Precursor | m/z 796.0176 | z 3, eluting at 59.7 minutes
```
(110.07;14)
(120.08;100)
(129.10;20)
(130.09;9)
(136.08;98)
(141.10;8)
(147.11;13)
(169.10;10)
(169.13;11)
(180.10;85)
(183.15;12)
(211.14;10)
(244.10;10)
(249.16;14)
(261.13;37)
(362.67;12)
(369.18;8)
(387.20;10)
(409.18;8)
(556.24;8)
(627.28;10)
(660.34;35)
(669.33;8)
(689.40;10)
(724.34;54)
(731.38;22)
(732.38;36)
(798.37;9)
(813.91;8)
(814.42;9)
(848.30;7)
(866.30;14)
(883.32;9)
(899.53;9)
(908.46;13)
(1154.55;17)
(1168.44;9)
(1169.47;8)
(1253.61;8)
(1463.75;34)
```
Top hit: QYNM(ox)DNTLDGFYIAPSFMDK [good, 90%]
Modified residues: oxidation on M4; Formula: C106H152N24O35S2; Explained intensity: 46%; Cleavages seen: 6 of 19; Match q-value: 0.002; Precursor neutral mass: 2385.031 Da
Annotated peaks: 120.08 immonium F | 136.08 immonium Y | 724.34 y6+ | 129.10 y1-H2O+ | 866.30 b7-NH3+ | 147.11 y1+ | 908.46 y8+ | 362.67 y6++ | 627.28 y5+ | 169.10 int AP | 1168.44 b10+ | 883.32 b7+ | 130.09 y1-NH3+ | 141.10 int AP-CO

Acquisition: The digestion used trypsin. Fragment ions were generated by HCD.